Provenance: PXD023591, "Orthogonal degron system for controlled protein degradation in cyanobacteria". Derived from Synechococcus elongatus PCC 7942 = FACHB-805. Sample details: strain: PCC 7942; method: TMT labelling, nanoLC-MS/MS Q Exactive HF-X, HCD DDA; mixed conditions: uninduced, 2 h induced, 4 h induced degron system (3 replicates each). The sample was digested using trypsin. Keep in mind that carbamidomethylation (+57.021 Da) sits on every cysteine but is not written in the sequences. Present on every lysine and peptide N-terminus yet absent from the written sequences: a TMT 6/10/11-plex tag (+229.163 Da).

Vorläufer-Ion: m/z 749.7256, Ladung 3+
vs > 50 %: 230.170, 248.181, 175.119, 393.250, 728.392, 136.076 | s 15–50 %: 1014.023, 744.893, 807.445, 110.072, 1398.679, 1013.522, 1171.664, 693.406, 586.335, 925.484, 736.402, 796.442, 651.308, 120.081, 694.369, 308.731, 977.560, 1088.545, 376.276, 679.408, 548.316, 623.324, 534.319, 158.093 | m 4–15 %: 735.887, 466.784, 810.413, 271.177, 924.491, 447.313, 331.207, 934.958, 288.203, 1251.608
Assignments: y1+ (175.119); y2+ (288.203); y6+ (796.442); y7+ (925.484); y8+ (1088.545); y9+ (1251.608); y10+ (1398.679); y1-NH3+ (158.093); y2-NH3+ (271.177); precursor-CH4SO+++ (728.392); imm F (120.081); imm Y (136.076); cleaved tag (230.170)
First choice: M(+15.99)KDFYYETMYILR (0.99)
Formula: C99[13C]8H161N19[15N]2O27S2
Monoisotopic mass: 2246.1521 Da
Backbone bonds with an ion: 7 of 12
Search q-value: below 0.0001
Measured neutral mass: 2246.155 Da